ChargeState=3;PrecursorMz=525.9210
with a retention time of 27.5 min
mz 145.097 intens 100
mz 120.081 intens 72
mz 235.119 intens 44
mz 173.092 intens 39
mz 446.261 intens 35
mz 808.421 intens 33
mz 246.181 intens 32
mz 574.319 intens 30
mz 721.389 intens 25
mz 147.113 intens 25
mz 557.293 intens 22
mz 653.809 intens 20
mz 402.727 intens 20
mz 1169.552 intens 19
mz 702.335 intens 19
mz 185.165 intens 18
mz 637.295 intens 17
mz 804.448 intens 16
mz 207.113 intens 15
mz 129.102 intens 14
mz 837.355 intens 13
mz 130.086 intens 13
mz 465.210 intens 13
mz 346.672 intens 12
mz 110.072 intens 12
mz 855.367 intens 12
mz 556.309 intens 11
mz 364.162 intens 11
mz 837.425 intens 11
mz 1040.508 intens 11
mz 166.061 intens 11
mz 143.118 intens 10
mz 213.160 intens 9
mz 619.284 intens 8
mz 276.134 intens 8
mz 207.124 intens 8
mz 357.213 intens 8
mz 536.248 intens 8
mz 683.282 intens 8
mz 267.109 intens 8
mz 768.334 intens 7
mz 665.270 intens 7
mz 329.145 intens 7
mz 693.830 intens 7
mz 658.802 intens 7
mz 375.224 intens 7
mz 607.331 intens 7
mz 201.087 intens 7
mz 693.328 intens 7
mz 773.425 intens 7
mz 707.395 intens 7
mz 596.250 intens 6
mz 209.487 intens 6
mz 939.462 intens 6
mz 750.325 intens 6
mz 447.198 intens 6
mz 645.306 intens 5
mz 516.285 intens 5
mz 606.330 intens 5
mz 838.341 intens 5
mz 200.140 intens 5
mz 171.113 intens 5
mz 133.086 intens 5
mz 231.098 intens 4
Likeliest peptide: TAPHETMSFQAEVK
Assignment confidence: near certain
Mods: none | Elemental formula: C68H106N18O23S | Error: +0.8 ppm | Explained intensity: 79% | Bonds covered: 12 of 13 | Source protein: Chaperone protein HtpG (htpG, Q0K8D7) | Organism: Cupriavidus necator | Observed mass: 1574.741 Da
Peak labels:
y1	147.11
y2	246.18
y3	375.22
y4	446.26
y5	574.32
y6	721.39
y7	808.42
y8	939.46
y9	1040.51
y10	1169.55
y11 2+	653.81
y12 2+	702.34
b2	173.09
b5	536.25
b6	637.30
b7	768.33
b8	855.37
y1-H2O	129.10
y1-NH3	130.09
y3-H2O	357.21
y5-H2O	556.31
y5-NH3	557.29
y12-H2O 2+	693.33
b6-H2O	619.28
b7-H2O	750.33
b8-H2O	837.36
a2	145.10
AE internal	201.09
PH-CO internal	207.12
ET internal	231.10
PH internal	235.12
HE internal	267.11
FQ internal	276.13
QAE internal	329.15
PHE internal	364.16
PHET internal	465.21
PHETM internal	596.25
PHETMS internal	683.28
immonium H	110.07
immonium F	120.08
y12-H2O 2+ isotope	693.83

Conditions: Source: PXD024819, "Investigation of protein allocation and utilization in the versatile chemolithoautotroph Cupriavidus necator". Species sampled: Cupriavidus necator H16. Sample conditions: strain: H16 (DSM 428); genome: GCA_000009285.2; material: whole cells; setting: chemostat steady state; medium: minimal medium, ammonium limitation (fructose carbon source); dilution rate: 0.25 per hour. Protease for the digest: trypsin. Precursors were fragmented using HCD; instrument: Q Exactive HF.